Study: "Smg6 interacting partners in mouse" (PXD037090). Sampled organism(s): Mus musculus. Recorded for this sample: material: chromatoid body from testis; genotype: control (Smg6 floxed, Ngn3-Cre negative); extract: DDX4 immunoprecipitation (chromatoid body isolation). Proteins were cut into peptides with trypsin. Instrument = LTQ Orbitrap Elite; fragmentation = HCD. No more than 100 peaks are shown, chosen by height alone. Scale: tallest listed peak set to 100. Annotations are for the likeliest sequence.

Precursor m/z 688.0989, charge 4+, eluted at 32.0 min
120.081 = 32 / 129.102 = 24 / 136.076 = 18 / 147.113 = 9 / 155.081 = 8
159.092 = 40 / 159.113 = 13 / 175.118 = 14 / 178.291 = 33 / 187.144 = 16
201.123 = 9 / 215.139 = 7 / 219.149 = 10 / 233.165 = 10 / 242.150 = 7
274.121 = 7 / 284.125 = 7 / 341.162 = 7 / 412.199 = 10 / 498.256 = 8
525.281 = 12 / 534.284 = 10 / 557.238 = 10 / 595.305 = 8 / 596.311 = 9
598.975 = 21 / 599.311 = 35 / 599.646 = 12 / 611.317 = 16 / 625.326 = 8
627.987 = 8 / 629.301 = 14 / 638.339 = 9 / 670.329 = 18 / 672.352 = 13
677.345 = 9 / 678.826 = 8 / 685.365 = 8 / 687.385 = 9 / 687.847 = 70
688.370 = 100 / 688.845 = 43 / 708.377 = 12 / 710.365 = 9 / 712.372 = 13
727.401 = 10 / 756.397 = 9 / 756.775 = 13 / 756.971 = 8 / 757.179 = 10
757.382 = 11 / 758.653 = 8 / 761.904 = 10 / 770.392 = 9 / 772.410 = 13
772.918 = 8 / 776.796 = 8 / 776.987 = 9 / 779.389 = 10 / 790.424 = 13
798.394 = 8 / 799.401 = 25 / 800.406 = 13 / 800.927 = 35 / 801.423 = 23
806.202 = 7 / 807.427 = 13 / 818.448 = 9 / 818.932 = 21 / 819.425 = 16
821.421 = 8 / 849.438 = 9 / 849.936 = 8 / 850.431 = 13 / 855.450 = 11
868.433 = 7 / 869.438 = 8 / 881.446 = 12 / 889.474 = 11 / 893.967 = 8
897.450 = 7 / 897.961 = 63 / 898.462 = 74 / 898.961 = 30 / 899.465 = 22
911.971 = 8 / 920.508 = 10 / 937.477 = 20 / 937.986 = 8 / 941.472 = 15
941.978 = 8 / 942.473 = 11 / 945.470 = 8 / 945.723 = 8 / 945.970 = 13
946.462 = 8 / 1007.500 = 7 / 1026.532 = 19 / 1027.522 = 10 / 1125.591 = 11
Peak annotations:
b2	155.08
imm(W)	159.09
y1	175.12
internal-ALG	242.15
internal-PGE	284.13
b3	341.16
b4	412.20
y3	498.26
b5	525.28
internal-PGELC[Carbamidomethyl]	557.24
y15^3	598.98
y15^3 iso1	599.31
y15^3 iso2	599.65
y16^3	627.99
y4	629.30
b8	710.37
y12^2	756.40
b9-H2O	779.39
y6	799.40
y6 iso1	800.41
y14^2	849.44
y14^2 iso1	849.94
b10-H2O	850.43
b10	868.43
b10 iso1	869.44
y7-NH3	881.45
y15^2	897.96
y15^2 iso1	898.46
y15^2 iso2	898.96
y15^2 iso3	899.47
y16^2	941.47
y16^2 iso1	941.98
y16^2 iso2	942.47
y8	1026.53
y9	1125.59
Candidate sequences:
* GPWALGGASASPGELC[Carbamidomethyl]LVQVGLMWHR	confident
Calculated monoisotopic mass: 2748.3628 Da; Precursor mass error: +1.3 ppm; Intensity explained: 38%; Bonds covered: 15 of 25; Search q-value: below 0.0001; Organism: Mus musculus; Precursor neutral mass: 2748.366 Da; Residues whose order the peaks leave open: G1-P2, G6-A8, S9-A10, G13-E14, L15-L17, Q19-V20, G21-L22, W24-H25